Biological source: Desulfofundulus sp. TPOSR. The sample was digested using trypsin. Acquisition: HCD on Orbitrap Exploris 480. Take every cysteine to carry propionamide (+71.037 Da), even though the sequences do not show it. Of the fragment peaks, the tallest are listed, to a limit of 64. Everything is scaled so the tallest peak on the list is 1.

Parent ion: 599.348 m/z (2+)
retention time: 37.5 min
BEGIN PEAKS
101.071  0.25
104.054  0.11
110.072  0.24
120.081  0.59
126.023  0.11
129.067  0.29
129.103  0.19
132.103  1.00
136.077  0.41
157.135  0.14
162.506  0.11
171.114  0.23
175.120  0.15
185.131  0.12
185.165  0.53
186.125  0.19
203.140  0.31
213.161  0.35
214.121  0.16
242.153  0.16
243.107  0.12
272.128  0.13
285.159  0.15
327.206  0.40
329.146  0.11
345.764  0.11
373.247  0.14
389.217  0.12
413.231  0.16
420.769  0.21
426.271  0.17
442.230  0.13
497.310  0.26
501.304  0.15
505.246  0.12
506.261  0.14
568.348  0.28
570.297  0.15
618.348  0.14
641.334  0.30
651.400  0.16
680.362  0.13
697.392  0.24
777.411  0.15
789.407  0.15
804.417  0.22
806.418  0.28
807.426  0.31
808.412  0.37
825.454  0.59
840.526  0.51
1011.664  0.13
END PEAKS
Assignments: y1 (132.103) | y2 (203.140) | y4 (373.247) | y5 (501.304) | b2 (213.161) | b3 (327.206) | b4 (426.271) | b5 (497.310) | b6 (568.348) | b7 (697.392) | b8 (825.454) | y2-H2O (185.131) | y3-H2O (242.153) | b7-NH3 (680.362) | a2 (185.165) | internal-GA (129.067) | internal-VA (171.114) | internal-VN-CO (186.125) | internal-VN (214.121) | internal-AAE (272.128) | internal-NVA (285.159) | internal-AEQ (329.146) | internal-AEQL (442.230) | imm Q (101.071)
Candidate peptides:
1) LVNVAAEQLGAL 0.99
Modified residues: none
Molecular formula: C53H92N14O17
Monoisotopic mass: 1196.6765 Da
Matched intensity: 52%
Bonds covered: 9 of 11
Protein match: 3-oxoacyl-[acyl-carrier-protein] reductase (SAMN02745219_01234, A0A1M6EL22)
Measured neutral mass: 1196.681 Da
Residues the ladder does not order: L1-V2, L9-G10